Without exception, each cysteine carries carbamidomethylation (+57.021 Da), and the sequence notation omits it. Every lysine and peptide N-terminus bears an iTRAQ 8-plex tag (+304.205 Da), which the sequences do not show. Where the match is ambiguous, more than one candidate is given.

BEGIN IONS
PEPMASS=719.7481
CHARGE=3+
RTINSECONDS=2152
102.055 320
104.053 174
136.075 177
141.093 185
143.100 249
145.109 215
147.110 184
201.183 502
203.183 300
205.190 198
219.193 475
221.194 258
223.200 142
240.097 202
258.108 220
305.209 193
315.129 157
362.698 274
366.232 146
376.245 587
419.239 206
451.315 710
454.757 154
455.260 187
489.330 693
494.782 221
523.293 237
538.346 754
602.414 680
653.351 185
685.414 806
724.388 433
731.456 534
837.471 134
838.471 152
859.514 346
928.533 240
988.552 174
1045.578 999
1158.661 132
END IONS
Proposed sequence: ALLEQEGLAGSVFSK
Match probability: 0.99
Modifications: only the fixed ones; Precursor mass error: -3.6 ppm; Explained intensity: 59%; Backbone bonds with an ion: 12 of 14; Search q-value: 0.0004; From protein: Chaperone protein ClpB (clpB1, B0JKF2); Organism: Microcystis aeruginosa; Neutral mass: 2156.222 Da; Order not fixed by the main ion series: G10-V12
Explained peaks:
mz,ion
102.055,E immonium
240.097,EQ-H2O internal
258.108,EQ internal
305.209,cleaved tag
315.129,QEG internal
376.245,b_1
451.315,y_1
489.330,b_2
538.346,y_2
602.414,b_3
685.414,y_3
731.456,b_4
859.514,b_5
928.533,y_6
988.552,b_6
1045.578,b_7
1158.661,b_8

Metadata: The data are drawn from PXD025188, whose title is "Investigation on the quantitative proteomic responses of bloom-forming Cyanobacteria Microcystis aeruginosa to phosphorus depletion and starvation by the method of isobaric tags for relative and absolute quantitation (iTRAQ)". Sample species: Microcystis aeruginosa. Cleaved with trypsin. Acquired on Q Exactive HF with HCD.